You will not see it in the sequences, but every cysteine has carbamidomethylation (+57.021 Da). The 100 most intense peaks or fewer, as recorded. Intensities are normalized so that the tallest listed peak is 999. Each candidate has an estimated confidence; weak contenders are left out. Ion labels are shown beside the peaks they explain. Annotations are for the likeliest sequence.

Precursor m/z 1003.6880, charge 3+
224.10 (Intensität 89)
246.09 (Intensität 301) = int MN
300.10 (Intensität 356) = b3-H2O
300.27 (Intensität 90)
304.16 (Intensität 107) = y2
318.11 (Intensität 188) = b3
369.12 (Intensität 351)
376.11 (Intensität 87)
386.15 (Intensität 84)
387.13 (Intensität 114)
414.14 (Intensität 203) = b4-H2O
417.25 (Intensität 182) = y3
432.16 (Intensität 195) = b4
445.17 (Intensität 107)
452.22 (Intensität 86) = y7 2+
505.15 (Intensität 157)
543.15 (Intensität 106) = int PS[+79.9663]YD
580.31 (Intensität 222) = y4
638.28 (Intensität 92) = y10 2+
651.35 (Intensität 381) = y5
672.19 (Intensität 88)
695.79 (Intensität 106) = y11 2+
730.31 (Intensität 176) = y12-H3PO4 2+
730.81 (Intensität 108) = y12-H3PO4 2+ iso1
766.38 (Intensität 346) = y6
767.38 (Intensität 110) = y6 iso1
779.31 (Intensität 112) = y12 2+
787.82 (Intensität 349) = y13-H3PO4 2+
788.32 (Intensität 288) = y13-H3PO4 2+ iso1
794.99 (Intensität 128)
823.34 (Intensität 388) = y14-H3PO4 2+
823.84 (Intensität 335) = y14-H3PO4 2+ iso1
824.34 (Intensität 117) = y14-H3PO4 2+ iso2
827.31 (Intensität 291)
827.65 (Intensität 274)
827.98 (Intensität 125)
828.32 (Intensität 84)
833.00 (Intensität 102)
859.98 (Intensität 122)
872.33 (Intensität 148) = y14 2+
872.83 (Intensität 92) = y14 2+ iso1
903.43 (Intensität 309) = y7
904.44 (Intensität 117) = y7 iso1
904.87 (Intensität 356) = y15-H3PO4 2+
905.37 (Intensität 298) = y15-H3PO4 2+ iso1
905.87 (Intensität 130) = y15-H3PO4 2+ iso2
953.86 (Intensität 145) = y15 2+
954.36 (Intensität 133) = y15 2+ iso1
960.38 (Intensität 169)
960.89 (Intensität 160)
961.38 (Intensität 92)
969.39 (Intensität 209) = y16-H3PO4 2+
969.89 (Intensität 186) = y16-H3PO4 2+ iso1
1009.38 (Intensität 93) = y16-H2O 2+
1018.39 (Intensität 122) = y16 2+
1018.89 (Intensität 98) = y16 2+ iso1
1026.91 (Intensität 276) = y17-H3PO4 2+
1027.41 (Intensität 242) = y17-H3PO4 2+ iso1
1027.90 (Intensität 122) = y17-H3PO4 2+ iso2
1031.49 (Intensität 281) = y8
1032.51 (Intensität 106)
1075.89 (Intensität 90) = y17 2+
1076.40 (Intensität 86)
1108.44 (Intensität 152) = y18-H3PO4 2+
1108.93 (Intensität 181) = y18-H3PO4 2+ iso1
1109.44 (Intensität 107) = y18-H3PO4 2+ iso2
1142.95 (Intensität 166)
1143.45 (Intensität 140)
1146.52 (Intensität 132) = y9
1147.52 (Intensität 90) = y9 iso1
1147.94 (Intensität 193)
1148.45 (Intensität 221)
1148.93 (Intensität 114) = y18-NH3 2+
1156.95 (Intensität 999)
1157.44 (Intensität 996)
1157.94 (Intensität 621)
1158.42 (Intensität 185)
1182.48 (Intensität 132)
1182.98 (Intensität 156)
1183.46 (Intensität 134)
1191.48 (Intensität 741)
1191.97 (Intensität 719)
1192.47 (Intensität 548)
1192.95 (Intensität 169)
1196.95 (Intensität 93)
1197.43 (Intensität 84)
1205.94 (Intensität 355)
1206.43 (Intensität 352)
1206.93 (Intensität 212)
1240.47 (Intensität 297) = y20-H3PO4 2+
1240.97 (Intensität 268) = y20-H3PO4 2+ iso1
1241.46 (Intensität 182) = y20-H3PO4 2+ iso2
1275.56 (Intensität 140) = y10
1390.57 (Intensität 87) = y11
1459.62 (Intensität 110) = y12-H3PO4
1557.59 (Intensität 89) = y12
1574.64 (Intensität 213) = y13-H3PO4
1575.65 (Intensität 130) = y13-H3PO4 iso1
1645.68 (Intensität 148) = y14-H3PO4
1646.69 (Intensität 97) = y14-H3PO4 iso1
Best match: EGMNPS[+79.9663]YDEYADS[+79.9663]DEDQHDAYLER (98%)
Mods: phosphorylation on S6 and phosphorylation on S13
Chemical formula: C118H167N31O56P2S
Theoretical neutral mass: 3008.0369 Da
Mass error: +1.8 ppm
Intensity explained: 52%
Measured neutral mass: 3008.042 Da

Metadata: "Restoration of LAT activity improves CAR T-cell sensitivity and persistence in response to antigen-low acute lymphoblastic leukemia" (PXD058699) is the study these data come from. The sample was sourced from Homo sapiens. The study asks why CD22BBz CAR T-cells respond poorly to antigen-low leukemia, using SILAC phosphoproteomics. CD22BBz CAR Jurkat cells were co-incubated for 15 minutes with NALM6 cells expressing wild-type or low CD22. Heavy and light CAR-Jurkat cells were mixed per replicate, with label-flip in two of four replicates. SDS/TCEP lysis, SP3 digestion with Lys-C/trypsin, TiO2 then Fe-NTA phosphopeptide enrichment, high-pH C18 fractionation into 12 concatenated fractions; SILAC (light/medium/heavy) analysed on Q Exactive HF-X. Recorded for this sample: strain: Jurkat (CD22BBz CAR clone) co-incubated with NALM6; material: cells; time: 15 min co-incubation; extract: phosphopeptides (TiO2 and Fe-NTA enrichment); fraction: high pH fraction 5. Enzymatic digestion was performed using trypsin. Precursors were fragmented using HCD; instrument: Q Exactive HF-X.